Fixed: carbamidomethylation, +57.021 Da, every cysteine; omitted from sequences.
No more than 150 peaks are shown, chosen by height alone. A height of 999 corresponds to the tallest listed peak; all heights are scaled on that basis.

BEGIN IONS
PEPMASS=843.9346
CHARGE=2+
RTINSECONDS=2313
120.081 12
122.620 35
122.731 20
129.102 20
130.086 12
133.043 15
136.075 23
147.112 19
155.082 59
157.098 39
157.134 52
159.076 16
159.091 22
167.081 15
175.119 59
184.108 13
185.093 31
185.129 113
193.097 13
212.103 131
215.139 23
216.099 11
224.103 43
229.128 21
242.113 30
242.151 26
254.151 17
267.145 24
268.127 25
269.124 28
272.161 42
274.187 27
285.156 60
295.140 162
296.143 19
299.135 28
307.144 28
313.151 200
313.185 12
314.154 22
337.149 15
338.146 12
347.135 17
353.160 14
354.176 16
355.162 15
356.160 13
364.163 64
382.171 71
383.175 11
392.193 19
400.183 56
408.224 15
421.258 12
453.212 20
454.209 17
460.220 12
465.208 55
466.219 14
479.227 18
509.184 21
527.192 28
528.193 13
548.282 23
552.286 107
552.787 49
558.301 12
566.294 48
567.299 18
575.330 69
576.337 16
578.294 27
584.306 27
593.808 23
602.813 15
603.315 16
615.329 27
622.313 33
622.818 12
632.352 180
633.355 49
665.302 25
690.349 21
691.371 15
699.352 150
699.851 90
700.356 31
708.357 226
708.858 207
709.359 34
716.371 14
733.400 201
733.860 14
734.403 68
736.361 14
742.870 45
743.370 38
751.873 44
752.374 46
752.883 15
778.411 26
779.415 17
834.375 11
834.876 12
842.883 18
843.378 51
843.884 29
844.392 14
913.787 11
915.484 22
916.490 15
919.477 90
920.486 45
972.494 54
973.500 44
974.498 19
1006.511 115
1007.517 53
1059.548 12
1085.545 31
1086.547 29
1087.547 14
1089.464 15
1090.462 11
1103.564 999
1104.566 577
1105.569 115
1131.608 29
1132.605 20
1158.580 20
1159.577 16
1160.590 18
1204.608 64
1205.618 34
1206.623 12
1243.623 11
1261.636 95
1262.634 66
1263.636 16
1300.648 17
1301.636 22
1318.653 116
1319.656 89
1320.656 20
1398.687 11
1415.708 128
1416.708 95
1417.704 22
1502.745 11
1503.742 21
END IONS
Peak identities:
mz,ion
175.119,y1 +R
274.187,y2 +V
421.258,y3 +F
575.330,y5 +PG
632.352,y6 +G
733.400,y7 +T
919.477,y8 +W
1006.511,y9 +S
1103.564,y10 +P
552.286,y10++
1204.608,y11 +T
602.813,y11++
1261.636,y12 +G
1318.653,y13 +G
1415.708,y14 +P
708.357,y14++
1502.745,y15 +S
751.873,y15++
185.129,b2 +LA
272.161,b3 +S
584.306,b7
558.301,y5-NH3
615.329,y6-NH3
716.371,y7-NH3
1085.545,y10-H2O
593.808,y11-H2O++
1243.623,y12-H2O
622.313,y12-H2O++
1300.648,y13-H2O
1301.636,y13-NH3
1398.687,y14-NH3
699.352,y14-H2O++
742.870,y15-H2O++
254.151,b3-H2O
408.224,b5-H2O
566.294,b7-H2O
157.134,a2
155.082,internal PG
157.098,internal SP-CO
159.076,internal AS
167.081,internal SP-H2O
185.093,internal SP
212.103,internal PGG
216.099,internal GGT
224.103,internal SPG-H2O
242.113,internal SPG
299.135,internal SPGG
313.151,internal ASPG
120.081,immonium F
159.091,immonium W
314.154,internal ASPG isotope
552.787,y10++ isotope
567.299,b7-H2O isotope
576.337,y5 isotope
603.315,y11++ isotope
622.818,y12-H2O++ isotope
633.355,y6 isotope
699.851,y14-H2O++ isotope
700.356,y14-H2O++ 2nd isotope
708.858,y14++ isotope
709.359,y14++ 2nd isotope
734.403,y7 isotope
743.370,y15-H2O++ isotope
752.374,y15++ isotope
920.486,y8 isotope
1007.517,y9 isotope
1086.547,y10-H2O isotope
1087.547,y10-H2O 2nd isotope
1104.566,y10 isotope
1105.569,y10 2nd isotope
1205.618,y11 isotope
1206.623,y11 2nd isotope
1262.634,y12 isotope
1263.636,y12 2nd isotope
1319.656,y13 isotope
1320.656,y13 2nd isotope
1416.708,y14 isotope
1417.704,y14 2nd isotope
Ranked matches:
* LASPGGTPSWTGPGFVR [99%]
Mods: none
Molecular formula: C77H115N21O22
Monoisotopic mass: 1685.8526 Da
Mass error: +1.2 ppm
Intensity explained: 76%

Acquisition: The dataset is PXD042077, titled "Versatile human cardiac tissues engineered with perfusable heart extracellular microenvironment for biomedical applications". Sample from Sus scrofa domesticus. Experimental condition: material: decellularized heart extracellular matrix hydrogel. enzyme=trypsin. Fragmentation: HCD; instrument: Q Exactive HF.